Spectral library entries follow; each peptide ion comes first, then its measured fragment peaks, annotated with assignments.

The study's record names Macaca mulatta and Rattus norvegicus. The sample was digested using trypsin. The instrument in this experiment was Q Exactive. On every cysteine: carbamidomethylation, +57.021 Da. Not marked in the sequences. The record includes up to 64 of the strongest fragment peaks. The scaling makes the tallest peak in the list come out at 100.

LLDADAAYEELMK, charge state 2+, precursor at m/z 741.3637
> 105.037 = 4
> 120.081 = 13
> 129.101 = 5 y1-H2O
> 130.086 = 7 y1-NH3
> 136.075 = 5 Imm-Y
> 147.112 = 6 y1
> 159.076 = 5
> 199.180 = 100 a2
> 201.123 = 5 int LD-CO
> 227.174 = 24 b2
> 229.116 = 4 int LD
> 258.106 = 5 int ADA
> 278.152 = 12 y2
> 300.153 = 3 int LDA
> 302.097 = 5 int DAD
> 342.201 = 24 b3
> 373.132 = 5 int DADA
> 391.234 = 12 y3
> 422.155 = 4 int YEE
> 435.188 = 4 int AAYE
> 444.172 = 11
> 493.191 = 4 int AYEE
> 520.278 = 17 y4
> 607.234 = 4
> 649.317 = 12 y5
> 723.448 = 6
> 812.387 = 19 y6
> 883.421 = 20 y7
> 954.467 = 21 y8
> 978.383 = 5
> 1069.485 = 21 y9
> 1140.512 = 11 y10
> 1255.545 = 43 y11
How sure: almost certain, 99%

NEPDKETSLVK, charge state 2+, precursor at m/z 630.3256
> 101.071 = 36
> 102.055 = 15 Imm-E
> 104.053 = 5
> 110.071 = 7
> 112.087 = 6
> 129.066 = 6
> 129.102 = 71 y1-H2O
> 130.086 = 21 y1-NH3
> 143.118 = 4
> 147.112 = 39 y1
> 171.077 = 6
> 175.119 = 26
> 181.061 = 5
> 183.113 = 13
> 185.091 = 4
> 186.086 = 5
> 187.071 = 5
> 198.085 = 4
> 199.071 = 12
> 211.108 = 5
> 215.139 = 6
> 216.097 = 45 a2
> 226.082 = 13 b2-H2O
> 240.097 = 4
> 244.093 = 23 b2
> 246.181 = 14 y2
> 255.146 = 7
> 258.108 = 7
> 258.144 = 7
> 303.176 = 14
> 311.171 = 4
> 339.166 = 43
> 343.208 = 29
> 353.182 = 4
> 385.083 = 4
> 396.186 = 100
> 431.235 = 5
> 441.771 = 22
> 458.232 = 22
> 459.326 = 5
> 460.258 = 12 y8++
> 508.783 = 46 y9++
> 515.270 = 7
> 516.232 = 6
> 518.264 = 19
> 530.366 = 14
> 605.299 = 58
> 612.316 = 6
> 621.817 = 7 precursor-NH3++
> 643.446 = 6
> 676.389 = 5 y6
> 715.342 = 6
> 716.331 = 24
> 733.358 = 65
> 771.387 = 13
> 804.483 = 6 y7
> 817.392 = 7
> 864.397 = 6
> 870.454 = 7
> 904.398 = 11
> 919.506 = 5 y8
> 921.420 = 33
> 1003.464 = 5
> 1016.561 = 57 y9
How sure: almost certain, 99%

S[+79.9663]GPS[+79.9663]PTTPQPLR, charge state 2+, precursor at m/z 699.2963
> 97.486 = 3
> 101.071 = 5 Imm-Q
> 102.055 = 7
> 110.072 = 5
> 115.087 = 2
> 120.081 = 6
> 129.102 = 25
> 130.086 = 3
> 136.062 = 5
> 147.112 = 7
> 155.081 = 4
> 157.097 = 3
> 167.081 = 6
> 169.097 = 3
> 175.119 = 17 y1
> 185.056 = 2
> 185.092 = 2
> 196.108 = 4
> 199.107 = 2
> 201.122 = 4
> 217.081 = 2
> 224.102 = 37 b3-H3PO4
> 226.117 = 3
> 231.060 = 2
> 238.118 = 4
> 240.133 = 3
> 244.165 = 7
> 272.171 = 7
> 293.123 = 35
> 298.139 = 3
> 329.192 = 5
> 363.107 = 4
> 368.229 = 4 y3-NH3
> 385.255 = 21 y3
> 391.100 = 10 b4-H3PO4
> 418.703 = 8
> 439.099 = 7
> 457.111 = 3
> 473.215 = 5
> 489.773 = 6 y9-H3PO4++
> 491.223 = 2
> 556.249 = 5
> 574.261 = 5
> 579.302 = 4
> 583.308 = 2
> 587.294 = 2
> 592.320 = 8
> 592.815 = 6
> 601.318 = 100
> 610.366 = 49 y5
> 627.320 = 5
> 641.305 = 4
> 650.298 = 13
> 651.344 = 6
> 654.227 = 7
> 672.237 = 5
> 711.414 = 15 y6
> 740.404 = 3
> 812.460 = 9 y7
> 817.375 = 3
> 909.511 = 40 y8
> 978.532 = 11 y9-H3PO4
> 1006.532 = 10
> 1076.509 = 5 y9
How sure: almost certain, 99%